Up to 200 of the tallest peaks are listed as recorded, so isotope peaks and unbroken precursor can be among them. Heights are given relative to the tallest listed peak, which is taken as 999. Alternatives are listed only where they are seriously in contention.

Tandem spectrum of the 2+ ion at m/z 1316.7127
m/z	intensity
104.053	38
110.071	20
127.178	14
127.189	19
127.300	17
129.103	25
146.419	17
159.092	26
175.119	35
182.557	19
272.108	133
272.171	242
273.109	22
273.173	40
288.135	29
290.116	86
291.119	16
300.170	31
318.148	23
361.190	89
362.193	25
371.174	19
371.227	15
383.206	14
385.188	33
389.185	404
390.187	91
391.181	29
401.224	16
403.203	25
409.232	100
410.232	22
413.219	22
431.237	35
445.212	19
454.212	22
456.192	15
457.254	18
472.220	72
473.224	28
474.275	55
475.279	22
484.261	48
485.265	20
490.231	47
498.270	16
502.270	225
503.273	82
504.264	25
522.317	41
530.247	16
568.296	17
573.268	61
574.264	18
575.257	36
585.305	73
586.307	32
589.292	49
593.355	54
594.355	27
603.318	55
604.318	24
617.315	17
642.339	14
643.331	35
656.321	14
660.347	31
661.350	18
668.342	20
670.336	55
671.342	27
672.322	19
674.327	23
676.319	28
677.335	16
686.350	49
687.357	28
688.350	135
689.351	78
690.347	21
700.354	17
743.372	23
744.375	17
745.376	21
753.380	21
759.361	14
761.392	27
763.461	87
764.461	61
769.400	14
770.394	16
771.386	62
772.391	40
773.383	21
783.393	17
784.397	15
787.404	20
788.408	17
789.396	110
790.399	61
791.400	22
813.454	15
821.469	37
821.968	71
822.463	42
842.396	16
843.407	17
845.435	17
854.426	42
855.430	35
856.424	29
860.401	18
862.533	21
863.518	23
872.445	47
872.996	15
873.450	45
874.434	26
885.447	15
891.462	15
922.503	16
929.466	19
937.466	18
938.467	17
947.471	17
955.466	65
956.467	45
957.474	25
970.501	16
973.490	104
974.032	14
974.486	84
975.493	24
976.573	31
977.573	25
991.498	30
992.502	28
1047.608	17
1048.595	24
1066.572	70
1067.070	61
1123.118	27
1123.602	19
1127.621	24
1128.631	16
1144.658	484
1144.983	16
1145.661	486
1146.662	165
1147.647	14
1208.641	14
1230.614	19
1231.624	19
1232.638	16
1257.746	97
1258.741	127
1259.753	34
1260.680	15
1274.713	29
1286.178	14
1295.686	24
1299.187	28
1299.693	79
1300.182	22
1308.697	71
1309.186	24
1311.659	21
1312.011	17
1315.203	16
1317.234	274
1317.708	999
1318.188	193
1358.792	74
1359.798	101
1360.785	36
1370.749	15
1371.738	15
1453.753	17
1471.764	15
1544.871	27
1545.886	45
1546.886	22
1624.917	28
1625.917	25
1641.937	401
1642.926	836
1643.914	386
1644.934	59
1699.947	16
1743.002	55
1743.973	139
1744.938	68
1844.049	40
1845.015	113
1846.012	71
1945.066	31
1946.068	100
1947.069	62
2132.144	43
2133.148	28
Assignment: ASMVIWTTTPWTLPANVGLALHPR - 0.50; else ASMVIWTTTPWTLPANVGIALHPR - 0.50
Fragment annotation for the leading candidate:
104.053 imm(M)
110.071 imm(H)
159.092 imm(W)
175.119 y1
272.108 b3-H2O
272.171 y2
273.109 b3-H2O M+1
273.173 y2 M+1
288.135 int WT
290.116 b3
291.119 b3 M+1
300.170 int IW
318.148 int SMV
361.190 a4
362.193 a4 M+1
371.174 b4-H2O
385.188 int TPW
389.185 b4
390.187 b4 M+1
409.232 y3
410.232 y3 M+1
431.237 int SMVI
474.275 a5
475.279 a5 M+1
484.261 b5-H2O
485.265 b5-H2O M+1
490.231 int WTTT
498.270 int PWTL
502.270 b5
503.273 b5 M+1
522.317 y4
593.355 y5
594.355 y5 M+1
670.336 b6-H2O
671.342 b6-H2O M+1
688.350 b6
689.351 b6 M+1
763.461 y7
764.461 y7 M+1
771.386 b7-H2O
772.391 b7-H2O M+1
789.396 b7
790.399 b7 M+1
791.400 b7 M+2
821.469 y15++
821.968 y15++ M+1
822.463 y15++ M+2
862.533 y8
872.445 b8-H2O
873.450 b8-H2O M+1
922.503 y17++
973.490 b9-H2O
974.486 b9-H2O M+1
975.493 b9-H2O M+2
976.573 y9
977.573 y9 M+1
991.498 b9
992.502 b9 M+1
1047.608 y10
1127.621 y11-NH3
1128.631 y11-NH3 M+1
1144.658 y11
1145.661 y11 M+1
1146.662 y11 M+2
1257.746 y12
1258.741 y12 M+1
1259.753 y12 M+2
1358.792 y13
1359.798 y13 M+1
1544.871 y14
1545.886 y14 M+1
1546.886 y14 M+2
1624.917 y15-NH3
1625.917 y15-NH3 M+1
1641.937 y15
1844.049 y17
1945.066 y18

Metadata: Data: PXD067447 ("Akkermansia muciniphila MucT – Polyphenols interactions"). This one is from Akkermansia muciniphila ATCC BAA-835. Sample conditions: strain: MucT (ATCC BAA-835); material: cells; medium: basal medium; treatment: vehicle control; time: 21 h. The digest was prepared with trypsin. Instrument: Orbitrap Exploris 480, HCD.